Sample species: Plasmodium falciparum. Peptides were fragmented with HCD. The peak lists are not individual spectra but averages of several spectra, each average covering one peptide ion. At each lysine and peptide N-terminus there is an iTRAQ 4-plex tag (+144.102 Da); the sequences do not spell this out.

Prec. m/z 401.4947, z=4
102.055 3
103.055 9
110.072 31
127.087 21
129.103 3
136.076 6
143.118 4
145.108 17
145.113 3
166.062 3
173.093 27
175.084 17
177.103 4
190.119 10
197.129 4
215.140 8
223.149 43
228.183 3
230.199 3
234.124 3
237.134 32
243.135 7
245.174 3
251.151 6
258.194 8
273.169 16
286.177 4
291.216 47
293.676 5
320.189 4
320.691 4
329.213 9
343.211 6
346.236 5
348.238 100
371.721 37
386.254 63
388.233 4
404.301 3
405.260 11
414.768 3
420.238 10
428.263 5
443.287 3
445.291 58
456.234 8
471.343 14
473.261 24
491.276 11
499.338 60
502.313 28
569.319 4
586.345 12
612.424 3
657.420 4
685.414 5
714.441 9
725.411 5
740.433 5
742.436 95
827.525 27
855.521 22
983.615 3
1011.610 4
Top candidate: RGDIVGIVGFPGK
How sure: 0.99
Modified residues: only the fixed ones | Elemental formula: C68[13C]6H123N19[15N]2O18 | Matched intensity: 56% | Bond coverage: 9 of 12 | Order not fixed by the main ion series: R1-D3, V8-G9
Matched peaks: [(145.108, "cleaved tag"), (223.149, "y3²⁺"), (237.134, "b3²⁺"), (291.216, "y1"), (293.676, "b4²⁺"), (343.211, "b5²⁺"), (348.238, "y2"), (371.721, "b6²⁺"), (428.263, "b7²⁺"), (445.291, "y3"), (456.234, "b3-NH3"), (473.261, "b3"), (569.319, "b4-NH3"), (586.345, "b4"), (657.420, "a5"), (685.414, "b5"), (714.441, "a6"), (725.411, "b6-NH3"), (742.436, "b6"), (827.525, "a7"), (855.521, "b7"), (983.615, "a9"), (1011.610, "b9")]